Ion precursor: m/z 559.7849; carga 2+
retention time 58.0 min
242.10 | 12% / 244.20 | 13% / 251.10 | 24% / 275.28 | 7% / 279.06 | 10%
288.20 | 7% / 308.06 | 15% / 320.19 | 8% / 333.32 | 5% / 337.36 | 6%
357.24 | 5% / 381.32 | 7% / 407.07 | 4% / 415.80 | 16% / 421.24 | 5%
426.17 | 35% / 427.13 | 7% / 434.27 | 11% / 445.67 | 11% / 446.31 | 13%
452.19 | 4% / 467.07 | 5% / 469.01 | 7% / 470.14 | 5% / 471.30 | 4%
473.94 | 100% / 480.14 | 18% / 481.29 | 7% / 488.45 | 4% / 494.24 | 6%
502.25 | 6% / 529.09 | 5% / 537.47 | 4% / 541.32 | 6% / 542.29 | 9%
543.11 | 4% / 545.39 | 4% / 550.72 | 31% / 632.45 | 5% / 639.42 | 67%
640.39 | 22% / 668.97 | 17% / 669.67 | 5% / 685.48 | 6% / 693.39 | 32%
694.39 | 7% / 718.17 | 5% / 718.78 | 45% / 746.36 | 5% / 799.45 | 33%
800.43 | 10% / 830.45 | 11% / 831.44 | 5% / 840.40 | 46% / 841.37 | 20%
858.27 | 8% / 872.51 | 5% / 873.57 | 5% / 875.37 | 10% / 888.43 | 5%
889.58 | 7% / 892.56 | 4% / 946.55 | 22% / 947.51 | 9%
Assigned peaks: 244.20 y2 +PK, 357.24 y3 +L, 471.30 y4 +N, 542.29 y5 +A, 639.42 y6 +P, 799.45 y7 +C[+57.0215], 946.55 y8 +F, 473.94 y8²⁺, 320.19 b3 +TAF, 480.14 b4 +C[+57.0215], 875.37 b8, 452.19 a4, 550.72 p-H2O²⁺, 481.29 b4 M+1, 543.11 y5 M+1, 640.39 y6 M+1, 800.43 y7 M+1, 947.51 y8 M+1
ID: TAFC[+57.0215]PANLPK
Assignment confidence: high, 99%
Mods: carbamidomethylation on C4
Theoretical neutral mass: 1117.5590 Da
Precursor mass error: -3.4 ppm
Matched intensity: 44%
From protein: Uncharacterized protein (MXAN_4860, Q1D2V4)
Residues: 224-233
Species: Myxococcus xanthus
Order not shown by the fragments: T1-A2, P9-K10

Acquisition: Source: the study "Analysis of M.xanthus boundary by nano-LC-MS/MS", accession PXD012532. Species sampled: Myxococcus xanthus DK 1622. Sample conditions: strain: DK1622; material: colony cells from interaction zone; medium: CTT agar (1.5%); pairing: wild type with wild type (non-boundary); genotype: wild type. The digest was prepared with trypsin. Acquisition details: instrument LTQ Orbitrap Velos, fragmentation CID. Fragment masses are of low resolution, good to about 0.5 m/z.